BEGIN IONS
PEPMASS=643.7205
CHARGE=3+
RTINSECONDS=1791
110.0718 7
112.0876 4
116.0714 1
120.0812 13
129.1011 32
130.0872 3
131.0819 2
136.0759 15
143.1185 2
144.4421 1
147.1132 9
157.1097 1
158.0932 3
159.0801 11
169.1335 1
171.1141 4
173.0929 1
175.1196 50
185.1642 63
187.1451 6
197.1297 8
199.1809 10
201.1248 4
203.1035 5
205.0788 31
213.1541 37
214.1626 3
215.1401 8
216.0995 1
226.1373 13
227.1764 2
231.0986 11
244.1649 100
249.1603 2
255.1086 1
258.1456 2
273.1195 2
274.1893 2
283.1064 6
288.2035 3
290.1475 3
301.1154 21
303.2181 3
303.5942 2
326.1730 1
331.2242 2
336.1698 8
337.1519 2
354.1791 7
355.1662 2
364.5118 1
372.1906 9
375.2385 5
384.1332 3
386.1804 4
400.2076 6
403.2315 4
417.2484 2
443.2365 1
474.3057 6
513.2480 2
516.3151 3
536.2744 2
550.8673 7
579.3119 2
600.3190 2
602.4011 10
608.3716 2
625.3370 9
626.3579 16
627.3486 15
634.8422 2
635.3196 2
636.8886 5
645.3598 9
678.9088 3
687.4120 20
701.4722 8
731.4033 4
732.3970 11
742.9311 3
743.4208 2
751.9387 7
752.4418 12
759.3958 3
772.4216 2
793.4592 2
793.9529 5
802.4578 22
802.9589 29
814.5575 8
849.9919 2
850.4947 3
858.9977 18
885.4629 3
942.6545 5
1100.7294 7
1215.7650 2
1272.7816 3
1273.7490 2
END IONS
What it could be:
  VIITETGDGTKLVKVTVR (confident)
PTMs: none; Formula: C85H153N23O27; Calculated mass: 1928.1306 Da; Share of listed intensity explained: 38%; Backbone bonds with an ion: 15 of 17; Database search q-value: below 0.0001; Source protein: DNA-directed RNA polymerase subunit beta (PF1564, Q8U0M3); Observed mass: 1928.140 Da; Residues whose order the peaks leave open: V1-I2, G9-T10
Interpreted peaks: imm(R-NH3) 112.0876 | y1-H2O 157.1097 | y1-NH3 158.0932 | y1 175.1196 | a2 185.1642 | y2 274.1893 | y3 375.2385 | y4 474.3057 | y10++ 550.8673 | y5 602.4011 | y11++ 608.3716 | y12++ 636.8886 | y13-NH3++ 678.9088 | y13++ 687.4120 | y6 701.4722 | y14-H2O++ 742.9311 | y14-NH3++ 743.4208 | y14++ 751.9387 | y14++ isotope 752.4418 | y15-H2O++ 793.4592 | y15-NH3++ 793.9529 | y15++ 802.4578 | y15++ isotope 802.9589 | y7 814.5575 | y16-H2O++ 849.9919 | y16-NH3++ 850.4947 | y16++ 858.9977 | y8 942.6545 | y10 1100.7294 | y11 1215.7650 | y12 1272.7816

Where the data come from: Organism: Pyrococcus furiosus. Sample conditions: material: His-tag affinity eluate from cell lysate; genotype: His-tagged rpoD (RNA polymerase subunit D); treatment: pulldown bait: His-tagged RNA polymerase; time: 12 hours growth; medium: half-strength SME with yeast extract, peptone, pyruvate; setting: 95 °C, anaerobic. The protease here was trypsin. Source instrument: Q Exactive HF.